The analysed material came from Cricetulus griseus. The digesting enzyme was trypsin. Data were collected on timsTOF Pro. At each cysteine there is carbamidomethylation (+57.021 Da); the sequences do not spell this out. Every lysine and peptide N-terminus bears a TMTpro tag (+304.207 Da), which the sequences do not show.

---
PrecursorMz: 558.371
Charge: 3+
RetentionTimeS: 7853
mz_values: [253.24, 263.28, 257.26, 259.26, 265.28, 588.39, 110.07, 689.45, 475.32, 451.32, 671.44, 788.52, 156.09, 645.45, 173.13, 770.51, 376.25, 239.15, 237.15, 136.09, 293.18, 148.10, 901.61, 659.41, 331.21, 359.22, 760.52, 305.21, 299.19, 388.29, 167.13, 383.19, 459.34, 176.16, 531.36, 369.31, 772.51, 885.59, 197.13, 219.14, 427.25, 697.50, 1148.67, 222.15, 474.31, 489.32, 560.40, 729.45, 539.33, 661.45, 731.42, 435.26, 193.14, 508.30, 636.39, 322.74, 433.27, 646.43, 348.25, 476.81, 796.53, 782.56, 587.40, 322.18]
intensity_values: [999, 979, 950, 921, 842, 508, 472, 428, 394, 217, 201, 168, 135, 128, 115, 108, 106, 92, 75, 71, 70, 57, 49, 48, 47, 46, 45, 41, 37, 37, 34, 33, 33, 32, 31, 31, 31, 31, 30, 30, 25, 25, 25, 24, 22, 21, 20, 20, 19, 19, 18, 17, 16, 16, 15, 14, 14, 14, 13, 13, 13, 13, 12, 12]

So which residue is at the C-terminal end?
K = lysine.

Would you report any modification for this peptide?
None.

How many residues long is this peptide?
10 residues long.

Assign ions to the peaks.
110.07 imm. H | 305.21 cleaved tag | 348.25 a_1 | 376.25 b_1 | 451.32 y_1 | 475.32 b_2 | 560.40 a_3 | 588.39 b_3 | 659.41 y_3 | 671.44 b_4-H2O | 689.45 b_4 | 760.52 a_5 | 770.51 b_5-H2O | 772.51 y_4 | 788.52 b_5 | 885.59 y_5 | 901.61 b_6

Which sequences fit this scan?
AVLTVLLAHK
P(correct): 99%

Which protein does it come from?
Nuclear-interacting partner of ALK (Zc3hc1, G3GZ63), residues 459 to 468.

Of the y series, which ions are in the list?
y1, y3, y4 and y5.